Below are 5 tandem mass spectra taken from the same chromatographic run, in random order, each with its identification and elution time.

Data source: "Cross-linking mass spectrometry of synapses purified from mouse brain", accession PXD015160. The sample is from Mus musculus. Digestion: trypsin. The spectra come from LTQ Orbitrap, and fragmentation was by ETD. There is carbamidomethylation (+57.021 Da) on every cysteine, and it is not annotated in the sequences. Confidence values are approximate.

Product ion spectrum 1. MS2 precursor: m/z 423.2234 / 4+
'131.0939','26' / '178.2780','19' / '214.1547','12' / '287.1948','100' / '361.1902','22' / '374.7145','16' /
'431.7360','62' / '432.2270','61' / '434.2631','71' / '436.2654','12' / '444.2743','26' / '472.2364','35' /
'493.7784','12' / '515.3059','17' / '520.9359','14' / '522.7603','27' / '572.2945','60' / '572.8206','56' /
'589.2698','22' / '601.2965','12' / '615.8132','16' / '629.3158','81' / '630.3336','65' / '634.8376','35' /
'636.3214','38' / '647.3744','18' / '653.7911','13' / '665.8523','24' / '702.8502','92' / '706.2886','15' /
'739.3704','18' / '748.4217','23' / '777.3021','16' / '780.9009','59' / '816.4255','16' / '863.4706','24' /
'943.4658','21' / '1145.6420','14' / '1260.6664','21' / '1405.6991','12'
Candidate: VPM[Oxidation]ADKPGNTVNFRK [99%]
Annotated peaks:
'131.0939','26' z1 / '178.2780','19' ? / '214.1547','12' c2 / '287.1948','100' z2 / '361.1902','22' c3 / '374.7145','16' z6^2+ /
'431.7360','62' z7^2+ / '432.2270','61' c4 / '434.2631','71' z3 / '436.2654','12' ? / '444.2743','26' ? / '472.2364','35' c9^2+ /
'493.7784','12' ? / '515.3059','17' ? / '520.9359','14' c14^3+ / '522.7603','27' c10^2+ / '572.2945','60' c11^2+ / '572.8206','56' z10^2+ /
'589.2698','22' ? / '601.2965','12' ? / '615.8132','16' ? / '629.3158','81' c12^2+ / '630.3336','65' z11^2+ / '634.8376','35' ? /
'636.3214','38' ? / '647.3744','18' z5 / '653.7911','13' ? / '665.8523','24' z12^2+ / '702.8502','92' c13^2+ / '706.2886','15' ? /
'739.3704','18' z13^2+ / '748.4217','23' z6 / '777.3021','16' ? / '780.9009','59' c14^2+ / '816.4255','16' ? / '863.4706','24' z7+H /
'943.4658','21' c9 / '1145.6420','14' z10+H / '1260.6664','21' z11+H / '1405.6991','12' ?
Recorded at 38.4 min

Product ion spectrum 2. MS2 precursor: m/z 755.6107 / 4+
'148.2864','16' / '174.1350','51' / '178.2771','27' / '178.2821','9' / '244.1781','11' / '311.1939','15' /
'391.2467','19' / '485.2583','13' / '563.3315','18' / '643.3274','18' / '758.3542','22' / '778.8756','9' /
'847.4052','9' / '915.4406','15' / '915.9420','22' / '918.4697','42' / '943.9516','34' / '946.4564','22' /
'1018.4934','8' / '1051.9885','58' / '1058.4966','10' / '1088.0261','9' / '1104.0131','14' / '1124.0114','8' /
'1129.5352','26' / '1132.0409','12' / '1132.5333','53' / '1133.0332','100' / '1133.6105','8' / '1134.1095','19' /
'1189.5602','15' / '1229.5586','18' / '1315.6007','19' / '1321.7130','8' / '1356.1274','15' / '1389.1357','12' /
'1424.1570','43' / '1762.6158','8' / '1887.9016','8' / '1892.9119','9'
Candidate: RHSSTGDSVGGATPATGSVSGESEPEATFLK [99%]
Annotated peaks:
'148.2864','16' ? / '174.1350','51' c1 / '178.2771','27' ? / '178.2821','9' ? / '244.1781','11' z2 / '311.1939','15' c2 /
'391.2467','19' z3 / '485.2583','13' c4 / '563.3315','18' z5 / '643.3274','18' c6 / '758.3542','22' c7 / '778.8756','9' c17^2+ /
'847.4052','9' z17^2+ / '915.4406','15' c20^2+ / '915.9420','22' c20^2+ isotope / '918.4697','42' z8 / '943.9516','34' c21^2+ / '946.4564','22' z19^2+ /
'1018.4934','8' ? / '1051.9885','58' c23^2+ / '1058.4966','10' c11 / '1088.0261','9' ? / '1104.0131','14' ? / '1124.0114','8' ? /
'1129.5352','26' c12 / '1132.0409','12' z24^2+ / '1132.5333','53' ? / '1133.0332','100' ? / '1133.6105','8' ? / '1134.1095','19' ? /
'1189.5602','15' z25^2+ / '1229.5586','18' c26^2+ / '1315.6007','19' c28^2+ / '1321.7130','8' ? / '1356.1274','15' ? / '1389.1357','12' c29^2+ /
'1424.1570','43' z30^2+ / '1762.6158','8' ? / '1887.9016','8' ? / '1892.9119','9' z19+H
Recorded at 74.1 min

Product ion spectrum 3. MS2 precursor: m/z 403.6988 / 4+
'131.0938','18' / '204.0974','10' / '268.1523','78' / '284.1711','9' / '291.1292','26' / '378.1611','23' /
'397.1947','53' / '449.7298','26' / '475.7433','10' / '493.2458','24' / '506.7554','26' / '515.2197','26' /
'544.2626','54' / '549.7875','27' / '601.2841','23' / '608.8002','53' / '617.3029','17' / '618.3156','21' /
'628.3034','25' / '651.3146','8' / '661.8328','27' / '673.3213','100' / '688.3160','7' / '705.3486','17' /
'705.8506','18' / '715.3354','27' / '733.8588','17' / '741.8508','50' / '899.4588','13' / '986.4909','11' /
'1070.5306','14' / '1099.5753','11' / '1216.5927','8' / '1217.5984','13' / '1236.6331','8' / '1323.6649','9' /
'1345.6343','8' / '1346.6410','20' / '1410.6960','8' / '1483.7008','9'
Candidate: EGSSHISLPSGFEHK [99%]
Annotated peaks:
'131.0938','18' z1 / '204.0974','10' c2 / '268.1523','78' z2 / '284.1711','9' y2 / '291.1292','26' c3 / '378.1611','23' c4 /
'397.1947','53' z3 / '449.7298','26' z8^2+ / '475.7433','10' ? / '493.2458','24' z9^2+ / '506.7554','26' c10^2+ / '515.2197','26' c5 /
'544.2626','54' z4 / '549.7875','27' z10^2+ / '601.2841','23' z5 / '608.8002','53' c12^2+ / '617.3029','17' y5 / '618.3156','21' z11^2+ /
'628.3034','25' c6 / '651.3146','8' ? / '661.8328','27' z12^2+ / '673.3213','100' c13^2+ / '688.3160','7' z6 / '705.3486','17' z13^2+ /
'705.8506','18' z13^2+ isotope / '715.3354','27' c7 / '733.8588','17' z14^2+ / '741.8508','50' c14^2+ / '899.4588','13' z8+H / '986.4909','11' z9+H /
'1070.5306','14' ? / '1099.5753','11' z10+H / '1216.5927','8' c12 / '1217.5984','13' ? / '1236.6331','8' z11+H / '1323.6649','9' z12+H /
'1345.6343','8' c13 / '1346.6410','20' ? / '1410.6960','8' z13+H / '1483.7008','9' ?
Recorded at 63.7 min

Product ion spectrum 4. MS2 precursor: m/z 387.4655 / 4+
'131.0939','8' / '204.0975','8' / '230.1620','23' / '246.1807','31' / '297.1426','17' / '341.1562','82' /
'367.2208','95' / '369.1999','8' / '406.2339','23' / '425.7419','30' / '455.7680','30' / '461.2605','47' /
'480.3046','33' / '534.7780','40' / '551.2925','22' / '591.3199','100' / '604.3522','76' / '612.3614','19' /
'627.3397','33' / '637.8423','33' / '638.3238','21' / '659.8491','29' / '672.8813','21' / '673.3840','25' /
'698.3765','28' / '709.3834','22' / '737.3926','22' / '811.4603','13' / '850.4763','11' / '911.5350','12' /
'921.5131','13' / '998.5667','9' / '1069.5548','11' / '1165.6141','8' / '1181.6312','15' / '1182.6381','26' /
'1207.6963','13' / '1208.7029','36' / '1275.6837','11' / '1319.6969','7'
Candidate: EGHLPSVLAM[Oxidation]IHVK [99%]
Annotated peaks:
'131.0939','8' z1 / '204.0975','8' c2 / '230.1620','23' z2 / '246.1807','31' y2 / '297.1426','17' ? / '341.1562','82' c3 /
'367.2208','95' z3 / '369.1999','8' c7^2+ / '406.2339','23' z7^2+ / '425.7419','30' c8^2+ / '455.7680','30' z8^2+ / '461.2605','47' c9^2+ /
'480.3046','33' z4 / '534.7780','40' c10^2+ / '551.2925','22' c5 / '591.3199','100' c11^2+ / '604.3522','76' z11^2+ / '612.3614','19' ? /
'627.3397','33' z5 / '637.8423','33' ? / '638.3238','21' c6 / '659.8491','29' c12^2+ / '672.8813','21' z12^2+ / '673.3840','25' z12^2+ isotope /
'698.3765','28' z6 / '709.3834','22' c13^2+ / '737.3926','22' c7 / '811.4603','13' z7 / '850.4763','11' c8 / '911.5350','12' z8+H /
'921.5131','13' c9 / '998.5667','9' z9+H / '1069.5548','11' ? / '1165.6141','8' ? / '1181.6312','15' c11 / '1182.6381','26' ? /
'1207.6963','13' z11 / '1208.7029','36' z11+H / '1275.6837','11' ? / '1319.6969','7' ?
Recorded at 92.4 min

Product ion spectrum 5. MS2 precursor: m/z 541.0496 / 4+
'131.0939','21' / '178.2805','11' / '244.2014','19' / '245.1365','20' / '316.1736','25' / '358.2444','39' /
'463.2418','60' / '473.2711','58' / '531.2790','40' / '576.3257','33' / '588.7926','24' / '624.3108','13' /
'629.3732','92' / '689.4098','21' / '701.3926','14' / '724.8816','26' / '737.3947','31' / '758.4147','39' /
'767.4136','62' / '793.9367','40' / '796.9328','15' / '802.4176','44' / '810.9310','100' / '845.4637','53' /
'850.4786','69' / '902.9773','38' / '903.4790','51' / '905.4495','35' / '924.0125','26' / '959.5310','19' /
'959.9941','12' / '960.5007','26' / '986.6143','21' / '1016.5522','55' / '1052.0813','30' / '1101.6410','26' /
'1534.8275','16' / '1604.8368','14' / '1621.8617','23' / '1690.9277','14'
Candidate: IINDREM[Oxidation]RDAIILIFANK [99%]
Annotated peaks:
'131.0939','21' z1 / '178.2805','11' ? / '244.2014','19' c2 / '245.1365','20' z2 / '316.1736','25' z3 / '358.2444','39' c3 /
'463.2418','60' z4 / '473.2711','58' c4 / '531.2790','40' c8^2+ / '576.3257','33' z5 / '588.7926','24' c9^2+ / '624.3108','13' c10^2+ /
'629.3732','92' c5 / '689.4098','21' z6 / '701.3926','14' ? / '724.8816','26' ? / '737.3947','31' c12^2+ / '758.4147','39' c6 /
'767.4136','62' z13^2+ / '793.9367','40' c13^2+ / '796.9328','15' ? / '802.4176','44' ? / '810.9310','100' ? / '845.4637','53' z14^2+ /
'850.4786','69' c14^2+ / '902.9773','38' z15^2+ / '903.4790','51' z15^2+ isotope / '905.4495','35' c7 / '924.0125','26' c15^2+ / '959.5310','19' c16^2+ /
'959.9941','12' z16^2+ / '960.5007','26' z16^2+ isotope / '986.6143','21' z9 / '1016.5522','55' c17^2+ / '1052.0813','30' ? / '1101.6410','26' z10 /
'1534.8275','16' z13+H / '1604.8368','14' ? / '1621.8617','23' ? / '1690.9277','14' z14+H
Recorded at 119.4 min